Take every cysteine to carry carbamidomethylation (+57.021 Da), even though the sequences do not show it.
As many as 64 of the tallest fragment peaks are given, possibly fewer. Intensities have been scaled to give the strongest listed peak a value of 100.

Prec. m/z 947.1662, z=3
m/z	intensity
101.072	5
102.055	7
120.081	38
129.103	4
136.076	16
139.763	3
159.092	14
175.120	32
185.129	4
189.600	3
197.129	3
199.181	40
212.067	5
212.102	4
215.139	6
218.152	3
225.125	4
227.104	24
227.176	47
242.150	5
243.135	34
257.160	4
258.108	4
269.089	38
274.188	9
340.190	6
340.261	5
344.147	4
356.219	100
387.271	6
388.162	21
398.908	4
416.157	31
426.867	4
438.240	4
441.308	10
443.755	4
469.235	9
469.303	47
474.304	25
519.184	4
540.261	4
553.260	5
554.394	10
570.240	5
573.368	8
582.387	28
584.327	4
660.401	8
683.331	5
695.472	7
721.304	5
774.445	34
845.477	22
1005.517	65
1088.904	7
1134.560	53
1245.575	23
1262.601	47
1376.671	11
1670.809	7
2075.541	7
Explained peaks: 175.120: y1, 274.188: y2, 387.271: y3, 474.304: y4, 573.368: y5, 660.401: y6, 774.445: y7, 845.477: y8, 1005.517: y9, 1134.560: y10, 227.176: b2, 356.219: b3, 469.303: b4, 582.387: b5, 695.472: b6, 257.160: y2-NH3, 199.181: a2, 441.308: a4, 554.394: a5, 185.129: AL internal, 215.139: LE-CO internal, 225.125: LE-H2O internal, 227.104: PE internal, 242.150: LQ internal, 243.135: LE internal, 258.108: QE internal, 340.190: PEI internal, 340.261: ILI internal, 344.147: IDD internal, 101.072: imm. Q, 102.055: imm. E
Putative peptide: LLEILIDDPEIEALQECANSVSIVR 99%
Chemical formula: C123H207N31O43S
Monoisotopic mass: 2838.4685 Da
Matched intensity: 66%
Stretches of unproven order: D7-Q15

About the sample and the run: Sample conditions: material: cell pellet. The enzyme used for digestion was trypsin. The data come from Q Exactive.